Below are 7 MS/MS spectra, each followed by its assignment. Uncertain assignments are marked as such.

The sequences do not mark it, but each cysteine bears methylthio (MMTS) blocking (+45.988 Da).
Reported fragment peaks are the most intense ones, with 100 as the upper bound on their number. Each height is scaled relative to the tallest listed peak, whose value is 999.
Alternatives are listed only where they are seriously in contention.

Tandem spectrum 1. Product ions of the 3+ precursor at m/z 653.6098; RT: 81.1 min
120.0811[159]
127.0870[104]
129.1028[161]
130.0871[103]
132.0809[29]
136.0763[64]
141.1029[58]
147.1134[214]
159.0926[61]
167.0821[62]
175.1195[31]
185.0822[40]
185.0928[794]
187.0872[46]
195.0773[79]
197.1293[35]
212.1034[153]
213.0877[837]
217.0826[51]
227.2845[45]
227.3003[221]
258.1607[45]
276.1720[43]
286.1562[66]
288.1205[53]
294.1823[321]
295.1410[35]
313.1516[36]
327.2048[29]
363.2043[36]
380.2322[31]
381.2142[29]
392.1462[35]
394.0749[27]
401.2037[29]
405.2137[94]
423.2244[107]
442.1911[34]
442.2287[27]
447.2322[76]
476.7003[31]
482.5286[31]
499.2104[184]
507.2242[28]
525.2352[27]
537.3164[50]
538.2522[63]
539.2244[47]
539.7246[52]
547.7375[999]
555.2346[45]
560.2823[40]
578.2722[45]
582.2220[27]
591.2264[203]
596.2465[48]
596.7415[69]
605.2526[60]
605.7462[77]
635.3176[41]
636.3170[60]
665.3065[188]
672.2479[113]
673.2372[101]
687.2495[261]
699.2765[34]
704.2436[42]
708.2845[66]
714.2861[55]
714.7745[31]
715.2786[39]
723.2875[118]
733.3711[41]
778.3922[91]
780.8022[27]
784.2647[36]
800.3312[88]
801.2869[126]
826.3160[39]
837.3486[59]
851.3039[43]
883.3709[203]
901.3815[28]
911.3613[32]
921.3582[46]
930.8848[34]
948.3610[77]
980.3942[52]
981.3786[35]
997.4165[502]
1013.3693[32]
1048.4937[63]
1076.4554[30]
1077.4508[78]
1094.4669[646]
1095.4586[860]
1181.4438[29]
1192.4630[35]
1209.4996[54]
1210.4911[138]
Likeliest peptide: VWLDPNESSDISMANSR + a calcium ion in place of two protons (+37.947 Da) (site open)
Posterior probability: 0.40
Measured neutral mass: 1957.808 Da
Interpreted peaks: y1 (175.1195), y4 (447.2322), y5 (578.2722), y6 (665.3065), y7 (778.3922), y13^2 (723.2875), y14^2 (780.8022), y15^2 (837.3486), b2 (286.1562), b10 (1181.4438), y10-H2O^2 (525.2352), y13-H2O^2 (714.2861), y13-NH3^2 (714.7745), a2 (258.1607), W immonium (159.0926), y13-NH3^2 M+1 (715.2786)

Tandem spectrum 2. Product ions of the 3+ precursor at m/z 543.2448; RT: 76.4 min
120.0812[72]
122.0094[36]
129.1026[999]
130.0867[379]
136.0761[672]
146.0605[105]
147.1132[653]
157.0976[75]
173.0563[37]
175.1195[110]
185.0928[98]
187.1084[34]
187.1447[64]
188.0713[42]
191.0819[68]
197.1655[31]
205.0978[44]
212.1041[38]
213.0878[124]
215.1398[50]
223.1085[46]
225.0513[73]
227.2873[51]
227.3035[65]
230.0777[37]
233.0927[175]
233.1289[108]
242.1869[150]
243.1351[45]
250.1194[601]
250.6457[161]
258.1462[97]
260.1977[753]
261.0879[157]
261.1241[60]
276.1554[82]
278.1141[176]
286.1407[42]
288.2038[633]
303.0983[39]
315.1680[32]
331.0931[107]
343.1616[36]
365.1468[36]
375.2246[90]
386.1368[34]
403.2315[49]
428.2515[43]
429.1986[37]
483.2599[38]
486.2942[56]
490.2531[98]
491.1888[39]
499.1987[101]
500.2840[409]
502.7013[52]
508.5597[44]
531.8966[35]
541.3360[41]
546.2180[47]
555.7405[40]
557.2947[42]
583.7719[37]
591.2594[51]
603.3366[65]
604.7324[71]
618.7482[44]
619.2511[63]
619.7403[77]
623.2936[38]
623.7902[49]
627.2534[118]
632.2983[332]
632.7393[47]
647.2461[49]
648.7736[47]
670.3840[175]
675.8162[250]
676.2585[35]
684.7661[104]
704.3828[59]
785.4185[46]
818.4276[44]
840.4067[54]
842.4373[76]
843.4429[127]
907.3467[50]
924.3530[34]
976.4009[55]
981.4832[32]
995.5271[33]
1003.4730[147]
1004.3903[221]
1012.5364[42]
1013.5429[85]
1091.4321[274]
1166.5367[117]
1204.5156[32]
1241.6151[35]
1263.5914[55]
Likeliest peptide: no peptide assigned
Measured neutral mass: 1626.713 Da

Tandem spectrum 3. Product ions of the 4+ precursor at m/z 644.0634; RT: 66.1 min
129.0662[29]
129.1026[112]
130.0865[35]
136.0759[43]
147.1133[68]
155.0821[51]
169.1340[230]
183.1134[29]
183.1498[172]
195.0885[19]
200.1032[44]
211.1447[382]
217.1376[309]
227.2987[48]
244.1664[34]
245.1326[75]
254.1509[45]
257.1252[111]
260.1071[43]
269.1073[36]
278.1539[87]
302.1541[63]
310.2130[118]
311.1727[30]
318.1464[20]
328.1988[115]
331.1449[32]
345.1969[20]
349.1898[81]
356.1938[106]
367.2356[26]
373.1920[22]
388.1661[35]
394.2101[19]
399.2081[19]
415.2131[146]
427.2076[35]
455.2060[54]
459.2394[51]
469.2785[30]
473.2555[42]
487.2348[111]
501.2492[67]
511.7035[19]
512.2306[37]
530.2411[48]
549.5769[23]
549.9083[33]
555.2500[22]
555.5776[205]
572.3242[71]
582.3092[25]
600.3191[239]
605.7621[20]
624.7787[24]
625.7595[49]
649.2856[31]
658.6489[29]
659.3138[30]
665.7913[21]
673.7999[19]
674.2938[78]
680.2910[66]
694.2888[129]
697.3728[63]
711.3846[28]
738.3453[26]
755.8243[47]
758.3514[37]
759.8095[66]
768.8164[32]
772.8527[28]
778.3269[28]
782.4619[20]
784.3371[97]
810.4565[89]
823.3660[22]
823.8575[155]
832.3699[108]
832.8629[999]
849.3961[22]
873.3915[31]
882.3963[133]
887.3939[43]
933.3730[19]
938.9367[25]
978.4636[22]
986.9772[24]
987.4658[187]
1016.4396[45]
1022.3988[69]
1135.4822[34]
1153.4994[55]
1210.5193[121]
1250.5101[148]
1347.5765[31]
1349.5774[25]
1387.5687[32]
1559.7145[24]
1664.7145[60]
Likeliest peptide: IMGAAGVPLVPGYHGHEQ[Deamidated]DIDHMK
Posterior probability: 0.99
Formula: C113H173N31O34S2
Error: +1.6 ppm
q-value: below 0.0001
Measured neutral mass: 2572.224 Da
Interpreted peaks: y1 (147.1133), y2 (278.1539), y3 (415.2131), y4 (530.2411), y6 (758.3514), y7 (887.3939), y8 (1016.4396), y9 (1153.4994), y10 (1210.5193), y10^2 (605.7621), y11 (1347.5765), y11^2 (674.2938), y12^2 (755.8243), y13^2 (784.3371), y14 (1664.7145), y14^2 (832.8629), y14^3 (555.5776), y15^2 (882.3963), y16^2 (938.9367), y17^2 (987.4658), y17^3 (658.6489), b2 (245.1326), b3 (302.1541), b4 (373.1920), b6 (501.2492), b7 (600.3191), b8 (697.3728), b9 (810.4565), y1-H2O (129.1026), y1-NH3 (130.0865), y4-H2O (512.2306), y9-H2O (1135.4822), y14-H2O^2 (823.8575), y15-H2O^2 (873.3915), y17-H2O^2 (978.4636), b7-H2O (582.3092), a2 (217.1376), a4 (345.1969), a6 (473.2555), a7 (572.3242), a9 (782.4619), int(GA) (129.0662), int(PG) (155.0821), int(PL-CO) (183.1498), int(HG) (195.0885), int(GAA) (200.1032), int(PL) (211.1447), int(GVP) (254.1509), int(GAAG) (257.1252), int(MGA) (260.1071), int(HM) (269.1073), int(VPL) (310.2130), int(PGY) (318.1464), int(MGAA) (331.1449), int(GVPL) (367.2356), int(PGYH) (455.2060), int(PGYHGH) (649.2856), Y immonium (136.0759)

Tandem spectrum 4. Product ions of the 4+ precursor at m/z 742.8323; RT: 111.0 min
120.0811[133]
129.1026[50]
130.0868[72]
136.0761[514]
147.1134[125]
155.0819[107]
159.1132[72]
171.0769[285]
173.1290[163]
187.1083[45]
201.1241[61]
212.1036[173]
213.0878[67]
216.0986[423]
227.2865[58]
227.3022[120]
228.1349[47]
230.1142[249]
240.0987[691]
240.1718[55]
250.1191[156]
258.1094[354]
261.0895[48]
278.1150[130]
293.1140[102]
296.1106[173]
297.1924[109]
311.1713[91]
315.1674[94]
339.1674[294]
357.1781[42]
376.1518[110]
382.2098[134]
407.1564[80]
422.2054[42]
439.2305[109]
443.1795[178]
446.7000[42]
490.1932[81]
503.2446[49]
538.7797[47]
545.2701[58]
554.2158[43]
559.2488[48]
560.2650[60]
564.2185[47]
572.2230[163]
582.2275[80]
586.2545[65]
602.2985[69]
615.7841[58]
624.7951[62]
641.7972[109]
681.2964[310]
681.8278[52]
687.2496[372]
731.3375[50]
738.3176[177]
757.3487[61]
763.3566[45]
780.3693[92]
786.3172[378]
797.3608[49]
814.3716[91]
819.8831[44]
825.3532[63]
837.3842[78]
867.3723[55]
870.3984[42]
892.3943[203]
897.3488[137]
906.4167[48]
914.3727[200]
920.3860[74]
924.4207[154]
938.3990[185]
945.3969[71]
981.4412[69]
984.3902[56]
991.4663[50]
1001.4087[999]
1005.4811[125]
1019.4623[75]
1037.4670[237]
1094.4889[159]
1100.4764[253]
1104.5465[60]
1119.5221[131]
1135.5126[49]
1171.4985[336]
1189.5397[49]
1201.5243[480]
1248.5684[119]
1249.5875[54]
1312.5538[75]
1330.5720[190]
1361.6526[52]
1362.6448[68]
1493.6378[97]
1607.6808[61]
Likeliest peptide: unassigned
Measured neutral mass: 2967.300 Da

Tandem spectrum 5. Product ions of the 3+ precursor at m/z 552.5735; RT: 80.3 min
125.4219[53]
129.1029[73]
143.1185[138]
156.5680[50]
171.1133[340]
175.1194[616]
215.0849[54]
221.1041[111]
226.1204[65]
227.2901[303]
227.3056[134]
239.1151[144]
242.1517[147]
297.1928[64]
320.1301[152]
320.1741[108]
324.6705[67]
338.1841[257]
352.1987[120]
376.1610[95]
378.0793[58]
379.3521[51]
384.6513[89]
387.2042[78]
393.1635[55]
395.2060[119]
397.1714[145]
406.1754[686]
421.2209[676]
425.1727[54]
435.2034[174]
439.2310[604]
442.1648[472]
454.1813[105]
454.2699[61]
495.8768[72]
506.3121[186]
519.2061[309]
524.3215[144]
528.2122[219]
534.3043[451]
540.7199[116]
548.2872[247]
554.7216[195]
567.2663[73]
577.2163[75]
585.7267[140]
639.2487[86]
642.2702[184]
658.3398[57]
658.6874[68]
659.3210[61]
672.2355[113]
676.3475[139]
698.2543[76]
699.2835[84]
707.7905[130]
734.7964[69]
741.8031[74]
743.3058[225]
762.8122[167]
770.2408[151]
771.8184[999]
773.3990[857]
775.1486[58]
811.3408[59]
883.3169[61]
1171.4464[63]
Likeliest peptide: LGAMLDEDPQLMER with a calcium ion in place of two protons (+37.947 Da) (unlocalised)
Posterior probability: 0.90
Organism: Arabidopsis thaliana
Measured neutral mass: 1654.699 Da
Interpreted peaks: y1 (175.1194), y3 (435.2034), y4 (548.2872), y5 (676.3475), y6 (773.3990), y6^2 (387.2042), y9^2 (585.7267), y10^2 (642.2702), y11^2 (707.7905), y12^2 (743.3058), y12^3 (495.8768), y13^2 (771.8184), b2 (171.1133), b3 (242.1517), b6 (639.2487), b8 (883.3169), y5-H2O (658.3398), y5-NH3 (659.3210), y9-NH3^2 (577.2163), y12-NH3^2 (734.7964), y13-H2O^2 (762.8122), a2 (143.1185), int(PQ) (226.1204)

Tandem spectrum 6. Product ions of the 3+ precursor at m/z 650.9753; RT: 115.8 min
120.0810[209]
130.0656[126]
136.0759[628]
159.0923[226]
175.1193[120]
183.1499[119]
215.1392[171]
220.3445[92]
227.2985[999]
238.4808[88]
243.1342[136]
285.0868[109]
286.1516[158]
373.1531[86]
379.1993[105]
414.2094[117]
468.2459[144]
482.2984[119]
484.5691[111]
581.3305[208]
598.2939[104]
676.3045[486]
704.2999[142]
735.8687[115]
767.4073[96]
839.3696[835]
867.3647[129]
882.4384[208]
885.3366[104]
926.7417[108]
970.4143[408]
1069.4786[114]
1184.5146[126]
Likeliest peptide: LEGPIAWDVMYN[Ammonia-loss]FEQR
Posterior probability: 0.45
Lower-ranked matches: LEGPIAWDVMYNFEQ[Ammonia-loss]R (0.25)
Same sequence; the site is what is uncertain.
Measured neutral mass: 1949.904 Da
Interpreted peaks (top candidate): y1 (175.1193), y5 (676.3045), y6 (839.3696), y7 (970.4143), y8 (1069.4786), y9 (1184.5146), b2 (243.1342), b6 (581.3305), b7 (767.4073), b8 (882.4384), y2-NH3 (286.1516), y3-H2O (414.2094), b4-H2O (379.1993), a2 (215.1392), int(AWD) (373.1531), F immonium (120.0810), Y immonium (136.0759), W immonium (159.0923)

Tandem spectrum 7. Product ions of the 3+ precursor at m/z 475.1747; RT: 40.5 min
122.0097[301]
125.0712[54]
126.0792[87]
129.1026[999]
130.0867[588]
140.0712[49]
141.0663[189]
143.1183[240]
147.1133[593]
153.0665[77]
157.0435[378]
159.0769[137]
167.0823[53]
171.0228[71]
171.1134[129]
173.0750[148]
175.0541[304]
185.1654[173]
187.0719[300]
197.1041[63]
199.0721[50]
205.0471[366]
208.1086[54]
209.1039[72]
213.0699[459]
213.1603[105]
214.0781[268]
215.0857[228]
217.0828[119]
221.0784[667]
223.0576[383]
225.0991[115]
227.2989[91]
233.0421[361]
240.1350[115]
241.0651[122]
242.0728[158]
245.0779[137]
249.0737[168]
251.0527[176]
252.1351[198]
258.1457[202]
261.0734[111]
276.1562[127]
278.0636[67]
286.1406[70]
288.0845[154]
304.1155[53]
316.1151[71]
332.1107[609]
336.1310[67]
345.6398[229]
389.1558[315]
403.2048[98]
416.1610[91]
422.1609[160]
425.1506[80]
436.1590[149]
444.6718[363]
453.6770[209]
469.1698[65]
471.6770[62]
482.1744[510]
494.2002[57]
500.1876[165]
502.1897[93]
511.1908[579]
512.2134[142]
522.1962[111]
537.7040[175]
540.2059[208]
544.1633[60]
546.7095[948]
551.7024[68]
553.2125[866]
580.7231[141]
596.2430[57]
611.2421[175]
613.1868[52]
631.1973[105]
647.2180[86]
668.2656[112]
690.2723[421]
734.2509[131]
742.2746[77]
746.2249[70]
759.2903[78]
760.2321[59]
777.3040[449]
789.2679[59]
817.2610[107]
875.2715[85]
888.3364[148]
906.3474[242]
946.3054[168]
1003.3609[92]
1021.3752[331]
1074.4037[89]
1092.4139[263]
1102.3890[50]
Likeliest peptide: T[Dehydrated]CVADESHAGCEK
Posterior probability: 0.90
Formula: C54H86N16O21S4
Error: -1.0 ppm
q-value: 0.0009
Organism: Bos taurus
Measured neutral mass: 1422.502 Da
Interpreted peaks: y1 (147.1133), y2 (276.1562), y3 (425.1506), y4 (482.1744), y5 (553.2125), y6 (690.2723), y6^2 (345.6398), y7 (777.3040), y7^2 (389.1558), y8 (906.3474), y8^2 (453.6770), y9 (1021.3752), y9^2 (511.1908), y10 (1092.4139), y10^2 (546.7095), y11^2 (596.2430), b2 (233.0421), b3 (332.1107), b6 (647.2180), b7 (734.2509), b8^2 (436.1590), b9^2 (471.6770), b10^2 (500.1876), y1-H2O (129.1026), y1-NH3 (130.0867), y2-H2O (258.1457), y7-H2O (759.2903), y8-H2O (888.3364), y8-H2O^2 (444.6718), y9-H2O (1003.3609), y9-H2O^2 (502.1897), y10-H2O (1074.4037), y10-H2O^2 (537.7040), a2 (205.0471), a3 (304.1155), precursor-H2O^3 (469.1698), int(VA-CO) (143.1183), int(AD-CO) (159.0769), int(VA) (171.1134), int(AD) (187.0719), int(SH-CO) (197.1041), int(ES-H2O) (199.0721), int(HA) (209.1039), int(ES) (217.0828), int(CV-CO) (221.0784), int(SH) (225.0991), int(DE) (245.0779), int(CV) (249.0737), int(AGC) (278.0636), int(VAD) (286.1406), int(ADE) (316.1151)

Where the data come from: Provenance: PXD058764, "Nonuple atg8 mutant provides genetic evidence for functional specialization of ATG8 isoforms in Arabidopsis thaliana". Species of origin: Arabidopsis thaliana. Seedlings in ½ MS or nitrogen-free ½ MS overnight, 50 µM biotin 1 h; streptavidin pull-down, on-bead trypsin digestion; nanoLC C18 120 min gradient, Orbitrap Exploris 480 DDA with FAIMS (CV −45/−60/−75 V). The sample: strain: Col-0; material: seedlings, 7-day-old; extract: streptavidin pull-down of biotinylated proteins, on-bead trypsin digest. The digesting enzyme was trypsin. Tandem mass spectra were obtained on Orbitrap Exploris 480 by means of HCD fragmentation.